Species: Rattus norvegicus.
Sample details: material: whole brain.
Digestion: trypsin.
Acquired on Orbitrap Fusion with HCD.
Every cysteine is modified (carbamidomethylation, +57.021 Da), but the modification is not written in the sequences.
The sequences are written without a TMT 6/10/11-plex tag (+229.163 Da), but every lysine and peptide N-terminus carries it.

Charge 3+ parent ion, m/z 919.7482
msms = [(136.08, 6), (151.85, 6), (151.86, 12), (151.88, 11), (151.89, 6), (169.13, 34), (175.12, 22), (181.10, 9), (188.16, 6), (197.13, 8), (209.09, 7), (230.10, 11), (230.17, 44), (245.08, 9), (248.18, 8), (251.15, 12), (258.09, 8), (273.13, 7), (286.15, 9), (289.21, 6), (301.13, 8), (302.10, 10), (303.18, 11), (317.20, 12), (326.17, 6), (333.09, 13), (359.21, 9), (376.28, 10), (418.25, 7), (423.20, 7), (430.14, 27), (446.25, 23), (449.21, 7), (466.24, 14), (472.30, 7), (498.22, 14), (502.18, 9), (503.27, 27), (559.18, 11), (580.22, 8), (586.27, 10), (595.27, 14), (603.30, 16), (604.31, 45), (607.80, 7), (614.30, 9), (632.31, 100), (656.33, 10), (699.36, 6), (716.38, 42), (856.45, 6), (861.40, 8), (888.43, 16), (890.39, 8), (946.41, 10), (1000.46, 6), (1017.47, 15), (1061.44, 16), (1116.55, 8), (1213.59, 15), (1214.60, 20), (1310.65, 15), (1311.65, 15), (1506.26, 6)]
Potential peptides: {"SEGEPCGDEGAEPPVEGDIHYQR": "99%"}
Modified residues: only the fixed ones | Elemental formula: C112[13C]4H174N31[15N]O44S | Monoisotopic mass: 2756.2187 Da | Matched intensity: 82% | Bonds covered: 16 of 22 | Source protein: Vesicular inhibitory amino acid transporter (Slc32a1, O35458) | Protein positions: 65-87 | Taxon: Rattus norvegicus | Measured neutral mass: 2756.223 Da | Order taken from the database: P5-G7, E9-E12, G17-D18
What each peak is: 175.12 y1, 303.18 y2, 466.24 y3, 603.30 y4, 716.38 y5, 888.43 y7, 1017.47 y8, 1116.55 y9, 1213.59 y10, 1310.65 y11, 317.20 b1, 446.25 b2, 503.27 b3, 632.31 b4, 946.41 b7, 1061.44 b8, 286.15 y2-NH3, 449.21 y3-NH3, 586.27 y4-NH3, 699.36 y5-NH3, 614.30 b4-H2O, 289.21 a1, 418.25 a2, 604.31 a4, 169.13 internal PV-CO, 197.13 internal PV, 230.10 internal PC-CO, 245.08 internal DE, 251.15 internal IH, 258.09 internal PC, 273.13 internal HY-CO, 301.13 internal HY, 302.10 internal GDE, 326.17 internal PVE, 333.09 internal CGD, 423.20 internal GDIH, 430.14 internal PCGD, 498.22 internal PVEGD, 559.18 internal PCGDE, 595.27 internal PPVEGD, 136.08 immonium Y, 230.17 intact tag, 1214.60 y10 13C, 1311.65 y11 13C